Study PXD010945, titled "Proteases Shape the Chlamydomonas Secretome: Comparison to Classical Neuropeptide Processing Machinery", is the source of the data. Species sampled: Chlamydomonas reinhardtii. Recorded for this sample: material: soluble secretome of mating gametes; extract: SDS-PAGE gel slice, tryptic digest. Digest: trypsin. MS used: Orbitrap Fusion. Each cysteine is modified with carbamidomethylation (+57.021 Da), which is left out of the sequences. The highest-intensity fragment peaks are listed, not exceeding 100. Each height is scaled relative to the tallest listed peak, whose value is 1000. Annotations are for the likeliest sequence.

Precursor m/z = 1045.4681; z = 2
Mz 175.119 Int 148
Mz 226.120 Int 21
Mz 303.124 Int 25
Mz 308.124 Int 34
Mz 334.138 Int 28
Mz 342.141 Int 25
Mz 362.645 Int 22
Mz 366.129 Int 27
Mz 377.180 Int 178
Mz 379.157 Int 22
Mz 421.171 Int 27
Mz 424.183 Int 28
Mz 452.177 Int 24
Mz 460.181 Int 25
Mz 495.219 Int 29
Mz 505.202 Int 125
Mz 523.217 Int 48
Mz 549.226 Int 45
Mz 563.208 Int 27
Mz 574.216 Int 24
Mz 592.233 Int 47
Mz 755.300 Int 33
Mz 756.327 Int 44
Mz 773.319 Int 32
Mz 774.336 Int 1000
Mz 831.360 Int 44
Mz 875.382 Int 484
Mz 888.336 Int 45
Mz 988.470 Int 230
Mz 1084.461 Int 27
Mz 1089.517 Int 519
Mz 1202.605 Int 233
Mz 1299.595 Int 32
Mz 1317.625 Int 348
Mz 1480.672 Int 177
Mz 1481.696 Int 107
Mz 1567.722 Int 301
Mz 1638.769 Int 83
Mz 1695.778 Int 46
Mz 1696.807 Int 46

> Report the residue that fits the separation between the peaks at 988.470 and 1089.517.
The gap equals 101.047 and corresponds to threonine (T), which has a residue mass of 101.048.

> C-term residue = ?
It is arginine (R).

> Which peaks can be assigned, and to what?
175.119 y1 | 226.120 int. PQ | 308.124 b3 | 366.129 int. SYD | 377.180 y3 | 424.183 a5 | 452.177 b5 | 495.219 a6 | 505.202 b6-H2O | 523.217 b6 | 549.226 y5 | 592.233 b7-H2O | 755.300 b8-H2O | 756.327 y7-H2O | 773.319 b8 | 774.336 y7 | 875.382 y8 | 888.336 b9 | 988.470 y9 | 1084.461 b11-H2O | 1089.517 y10 | 1202.605 y11 | 1317.625 y12 | 1567.722 y14 | 1638.769 y15 | 1695.778 y16

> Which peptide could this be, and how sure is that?
SGYSGASYDITLTPQGDSDR
Posterior probability: 0.99